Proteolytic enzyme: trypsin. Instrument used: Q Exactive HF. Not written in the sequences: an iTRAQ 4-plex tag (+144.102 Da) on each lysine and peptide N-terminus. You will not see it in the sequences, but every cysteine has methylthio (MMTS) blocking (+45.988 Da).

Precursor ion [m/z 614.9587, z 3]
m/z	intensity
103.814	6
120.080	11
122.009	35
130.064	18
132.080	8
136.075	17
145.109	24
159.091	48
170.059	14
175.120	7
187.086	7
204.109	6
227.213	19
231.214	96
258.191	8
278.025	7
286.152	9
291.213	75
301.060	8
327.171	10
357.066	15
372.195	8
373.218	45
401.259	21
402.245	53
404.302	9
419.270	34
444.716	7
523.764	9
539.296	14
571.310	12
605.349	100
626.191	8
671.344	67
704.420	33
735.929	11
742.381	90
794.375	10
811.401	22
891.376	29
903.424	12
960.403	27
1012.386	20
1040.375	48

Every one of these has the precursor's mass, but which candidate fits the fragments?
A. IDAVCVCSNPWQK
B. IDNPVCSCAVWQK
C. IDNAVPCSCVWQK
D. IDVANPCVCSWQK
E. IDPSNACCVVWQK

Answer: E (IDPSNACCVVWQK). Totals of matched b and y ions: 5 for A, 6 for B, 7 for C, 6 for D and 11 for E.

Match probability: 99%
Ions assigned:
145.11	tag ion
159.09	imm(W)
258.19	b1+
286.15	int(VW)
291.21	y1+
373.22	b2+
401.26	y2-H2O+
402.25	y5++
419.27	y2+
539.30	b4-H2O+
605.35	y3+
671.34	b5+
704.42	y4+
742.38	b6+
891.38	b7+
1040.38	b8+